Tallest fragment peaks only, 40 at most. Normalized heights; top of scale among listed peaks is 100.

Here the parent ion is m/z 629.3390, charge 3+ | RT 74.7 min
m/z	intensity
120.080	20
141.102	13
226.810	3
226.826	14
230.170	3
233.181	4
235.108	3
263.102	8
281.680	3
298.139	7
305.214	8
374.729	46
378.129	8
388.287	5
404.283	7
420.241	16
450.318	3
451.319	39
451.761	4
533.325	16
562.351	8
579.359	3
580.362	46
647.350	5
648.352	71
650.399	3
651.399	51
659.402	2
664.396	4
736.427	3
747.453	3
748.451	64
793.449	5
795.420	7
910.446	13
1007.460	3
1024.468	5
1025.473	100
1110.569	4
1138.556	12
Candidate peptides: {"(tmtpro)-DLDFDDLPAEK(tmtpro)": "99%"}
Mods: a TMTpro tag on the N-terminus and a TMTpro tag on K11; Mass error: -0.8 ppm; Bonds covered: 10 of 10; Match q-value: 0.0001; Source protein: Lipoprotein (Bd1205, Q6MNN9); Residues: 23-33; Taxon: Bdellovibrio bacteriovorus
Marked peaks: 451.319 = y1 +K(tmtpro); 580.362 = y2 +E; 651.399 = y3 +A; 748.451 = y4 +P; 374.729 = y4++; 420.241 = b1 +(tmtpro)-D; 533.325 = b2 +L; 648.352 = b3 +D; 795.420 = b4 +F; 910.446 = b5 +D; 1025.473 = b6 +D; 1138.556 = b7 +L; 562.351 = y2-H2O; 281.680 = y2-H2O++; 1007.460 = b6-H2O; 1110.569 = a7; 235.108 = internal DF-CO; 263.102 = internal DF; 298.139 = internal PAE; 378.129 = internal DFD; 120.080 = Imm-F; 305.214 = tag ion

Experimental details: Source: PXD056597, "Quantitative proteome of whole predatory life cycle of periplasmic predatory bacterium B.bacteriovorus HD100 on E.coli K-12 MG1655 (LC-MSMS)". The sample under study is from Bdellovibrio bacteriovorus HD100. Sample details: strain: HD100 and K-12 MG1655; material: cell pellet; genotype: wild type; medium: Ca/HEPES buffer. The protease here was trypsin. Instrument for these spectra: Orbitrap Fusion Lumos.